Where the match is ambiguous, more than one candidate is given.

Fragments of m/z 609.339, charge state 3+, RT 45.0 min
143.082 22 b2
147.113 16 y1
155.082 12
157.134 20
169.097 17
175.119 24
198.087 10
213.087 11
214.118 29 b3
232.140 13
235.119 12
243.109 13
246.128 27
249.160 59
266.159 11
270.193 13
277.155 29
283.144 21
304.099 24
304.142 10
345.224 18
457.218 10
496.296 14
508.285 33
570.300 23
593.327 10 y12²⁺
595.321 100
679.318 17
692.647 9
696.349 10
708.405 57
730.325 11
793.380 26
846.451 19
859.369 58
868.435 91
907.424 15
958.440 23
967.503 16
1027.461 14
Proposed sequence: AAALGSAVGPAGLVTGKEEK - low, 60%
Observed mass: 1824.995 Da

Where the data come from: The specimen is from Bos taurus. Recorded for this sample: material: anterior pituitary; time: 21 weeks of age. enzyme=trypsin. Instrument and fragmentation method: Q Exactive HF, HCD.